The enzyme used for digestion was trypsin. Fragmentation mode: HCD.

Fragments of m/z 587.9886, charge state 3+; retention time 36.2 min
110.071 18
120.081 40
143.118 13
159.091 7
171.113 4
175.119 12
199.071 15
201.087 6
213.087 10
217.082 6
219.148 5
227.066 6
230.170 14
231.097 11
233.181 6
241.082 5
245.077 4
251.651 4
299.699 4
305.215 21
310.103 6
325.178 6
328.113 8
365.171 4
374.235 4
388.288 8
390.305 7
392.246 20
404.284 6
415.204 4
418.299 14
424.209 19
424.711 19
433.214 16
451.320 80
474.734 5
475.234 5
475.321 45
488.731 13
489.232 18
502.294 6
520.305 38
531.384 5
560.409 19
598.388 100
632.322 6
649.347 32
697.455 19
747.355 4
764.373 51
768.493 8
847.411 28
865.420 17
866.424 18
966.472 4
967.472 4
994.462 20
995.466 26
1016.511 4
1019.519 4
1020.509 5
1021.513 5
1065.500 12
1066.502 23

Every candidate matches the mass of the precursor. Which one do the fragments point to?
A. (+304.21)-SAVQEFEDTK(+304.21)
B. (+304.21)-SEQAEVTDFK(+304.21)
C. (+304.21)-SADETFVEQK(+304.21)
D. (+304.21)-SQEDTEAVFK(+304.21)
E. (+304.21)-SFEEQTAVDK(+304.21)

Answer: D

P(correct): 99%
Assigned peaks:
  451.320 y(1)+
  598.388 y(2)+
  299.699 y(2)++
  697.455 y(3)+
  768.493 y(4)+
  392.246 b(1)+
  520.305 b(2)+
  649.347 b(3)+
  764.373 b(4)+
  865.420 b(5)+
  994.462 b(6)+
  1065.500 b(7)+
  502.294 b(2)-H2O+
  632.322 b(3)-NH3+
  847.411 b(5)-H2O+
  966.472 a(6)+
  143.118 internal AV-CO
  171.113 internal AV
  199.071 internal DT-H2O
  201.087 internal EA
  213.087 internal TE-H2O
  217.082 internal DT
  227.066 internal ED-H2O
  231.097 internal TE
  245.077 internal ED
  120.081 imm. F
  305.215 whole tag
  866.424 b(5)+ iso1
  967.472 a(6)+ iso1